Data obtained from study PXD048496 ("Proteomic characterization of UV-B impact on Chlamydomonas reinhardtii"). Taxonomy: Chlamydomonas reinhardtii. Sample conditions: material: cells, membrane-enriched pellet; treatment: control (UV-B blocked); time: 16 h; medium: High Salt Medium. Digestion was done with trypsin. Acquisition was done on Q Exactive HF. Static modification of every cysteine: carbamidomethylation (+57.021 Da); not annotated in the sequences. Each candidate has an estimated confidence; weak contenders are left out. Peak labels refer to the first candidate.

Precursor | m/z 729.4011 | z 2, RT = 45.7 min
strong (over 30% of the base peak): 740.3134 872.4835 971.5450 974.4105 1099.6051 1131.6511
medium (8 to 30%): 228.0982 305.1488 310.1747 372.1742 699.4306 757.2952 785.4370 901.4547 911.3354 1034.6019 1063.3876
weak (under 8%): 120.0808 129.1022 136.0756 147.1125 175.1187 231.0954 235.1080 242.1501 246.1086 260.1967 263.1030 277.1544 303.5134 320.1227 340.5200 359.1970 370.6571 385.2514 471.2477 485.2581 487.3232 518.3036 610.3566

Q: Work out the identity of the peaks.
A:
  175.1187 y1
  228.0982 b3-H2O
  242.1501 int(LQ)
  246.1086 b3
  359.1970 b4
  385.2514 y3
  610.3566 y5-NH3
  785.4370 y7
  872.4835 y8
  971.5450 y9
  1099.6051 y10

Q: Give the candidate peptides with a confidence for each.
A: SSALQVSSALEPLR
Estimated confidence: 0.99

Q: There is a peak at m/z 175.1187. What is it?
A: At m/z 175.1187 the ion is y1, which denotes the last residue (R), charge 1+.